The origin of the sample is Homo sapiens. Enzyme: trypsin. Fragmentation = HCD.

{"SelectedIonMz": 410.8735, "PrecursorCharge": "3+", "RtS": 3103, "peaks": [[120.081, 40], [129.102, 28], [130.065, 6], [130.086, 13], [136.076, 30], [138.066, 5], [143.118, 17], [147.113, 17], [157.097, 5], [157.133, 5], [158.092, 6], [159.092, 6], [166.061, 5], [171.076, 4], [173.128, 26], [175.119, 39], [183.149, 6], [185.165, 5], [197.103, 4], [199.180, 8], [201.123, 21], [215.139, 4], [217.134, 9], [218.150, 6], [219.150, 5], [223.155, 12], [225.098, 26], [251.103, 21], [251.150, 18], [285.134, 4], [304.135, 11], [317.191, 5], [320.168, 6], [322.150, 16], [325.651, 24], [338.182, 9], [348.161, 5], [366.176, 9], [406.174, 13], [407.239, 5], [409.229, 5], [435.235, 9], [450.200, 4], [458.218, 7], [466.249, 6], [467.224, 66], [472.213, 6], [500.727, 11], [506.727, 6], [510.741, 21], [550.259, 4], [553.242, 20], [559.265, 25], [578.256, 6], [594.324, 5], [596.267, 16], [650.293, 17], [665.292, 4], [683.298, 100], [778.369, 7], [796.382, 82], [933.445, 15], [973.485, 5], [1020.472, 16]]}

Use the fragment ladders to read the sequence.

A precursor at m/z 410.8735 with charge 3+ means a neutral mass of 1229.599 Da.

y series, C-terminal residue first, counted from water plus a proton (19.018):
y1 175.119: +156.101 = R
y3 467.224: +292.105 = possibly E + Y (order not shown)
y4 596.267: +129.043 = E
y5 683.298: +87.031 = S
y6 796.382: +113.084 = L/I
y7 933.445: +137.063 = H
y8 1020.472: +87.027 = S
What remains between the final y ion and the whole peptide (MH+)? 210.13 = possibly L/I + P (order not shown)

Partial sequence: [gap 210.13]SHLSE[gap 292.105]R. I and L are not distinguished.

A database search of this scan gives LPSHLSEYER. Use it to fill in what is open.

LP weighs 210.137, for the gap of 210.13.
YE weighs 292.106, for the gap of 292.105.
Its calculated mass is 1229.604 Da, and the precursor gives 1229.599.

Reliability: almost certain
Fragment annotation: y1 (175.119) | y3 (467.224) | y4 (596.267) | y5 (683.298) | y6 (796.382) | y7 (933.445) | y8 (1020.472) | y8^2 (510.741) | y9^2 (559.265) | b4 (435.235) | y1-NH3 (158.092) | y3-NH3 (450.200) | y4-H2O (578.256) | y5-H2O (665.292) | y6-H2O (778.369) | y7-H2O^2 (458.218) | y9-H2O^2 (550.259) | a2 (183.149) | a4 (407.239) | int(LS-CO) (173.128) | int(SH-CO) (197.103) | int(LS) (201.123) | int(HL-CO) (223.155) | int(SH) (225.098) | int(HL) (251.150) | int(PSH) (322.150) | int(SHL) (338.182) | immonium Y (136.076)